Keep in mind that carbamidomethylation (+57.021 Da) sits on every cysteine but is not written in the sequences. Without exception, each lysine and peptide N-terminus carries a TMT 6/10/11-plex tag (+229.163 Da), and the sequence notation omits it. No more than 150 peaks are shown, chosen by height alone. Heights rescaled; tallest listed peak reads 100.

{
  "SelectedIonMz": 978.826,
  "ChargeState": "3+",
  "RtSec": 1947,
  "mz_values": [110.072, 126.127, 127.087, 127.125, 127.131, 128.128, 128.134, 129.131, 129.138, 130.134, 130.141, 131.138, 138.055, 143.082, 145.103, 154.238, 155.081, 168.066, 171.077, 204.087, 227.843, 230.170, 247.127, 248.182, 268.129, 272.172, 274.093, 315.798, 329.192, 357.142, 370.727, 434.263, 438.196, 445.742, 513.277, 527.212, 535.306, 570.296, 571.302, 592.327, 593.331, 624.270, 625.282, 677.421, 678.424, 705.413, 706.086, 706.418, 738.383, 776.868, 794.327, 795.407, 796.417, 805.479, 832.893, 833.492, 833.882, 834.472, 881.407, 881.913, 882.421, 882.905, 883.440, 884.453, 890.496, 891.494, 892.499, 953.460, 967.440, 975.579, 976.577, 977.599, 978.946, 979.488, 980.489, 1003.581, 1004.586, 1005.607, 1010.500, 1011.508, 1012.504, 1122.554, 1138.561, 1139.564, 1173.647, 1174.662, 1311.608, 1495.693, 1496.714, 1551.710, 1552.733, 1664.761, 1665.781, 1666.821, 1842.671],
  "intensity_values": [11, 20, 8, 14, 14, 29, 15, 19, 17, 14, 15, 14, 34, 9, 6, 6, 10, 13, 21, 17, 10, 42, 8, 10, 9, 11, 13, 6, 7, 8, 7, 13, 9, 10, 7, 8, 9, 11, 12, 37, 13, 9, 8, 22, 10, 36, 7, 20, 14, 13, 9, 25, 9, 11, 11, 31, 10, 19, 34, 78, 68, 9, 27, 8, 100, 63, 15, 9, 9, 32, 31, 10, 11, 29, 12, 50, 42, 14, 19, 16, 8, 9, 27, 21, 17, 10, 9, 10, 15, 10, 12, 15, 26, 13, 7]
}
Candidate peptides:
1) GFTGLQGLP[Oxidation]GPP[Oxidation]GPSGDQGASGPAGPSGPR (likely, 70%)
Neutral mass: 2933.456 Da
Fragment ions: 126.127: reporter; 127.125: reporter; 127.131: reporter; 128.128: reporter; 128.134: reporter; 129.131: reporter; 129.138: reporter; 130.134: reporter; 130.141: reporter; 131.138: reporter; 230.170: cleaved tag; 268.129: internal P[Oxidation]GP; 272.172: y2; 329.192: y3; 357.142: internal PSGD; 434.263: b2; 438.196: internal P[Oxidation]GPP[Oxidation]G; 513.277: y5; 527.212: internal P[Oxidation]GPSGD; 535.306: b3; 570.296: y6; 592.327: b4; 593.331: b4 M+1; 677.421: a5; 678.424: a5 M+1; 705.413: b5; 706.418: b5 M+1; 738.383: y8; 795.407: y9; 796.417: y9 M+1; 832.893: y19(2+); 881.407: y20(2+); 890.496: b7; 891.494: b7 M+1; 892.499: b7 M+2; 975.579: a8; 976.577: a8 M+1; 1003.581: b8; 1004.586: b8 M+1; 1010.500: y12; 1011.508: y12 M+1; 1012.504: y12 M+2; 1138.561: y13; 1139.564: y13 M+1; 1173.647: b10; 1551.710: y18; 1664.761: y19

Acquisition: The analysed material came from Homo sapiens. Sample details: material: vitreous humor. Proteolysis was carried out with trypsin. Acquisition: HCD on Orbitrap Exploris 480.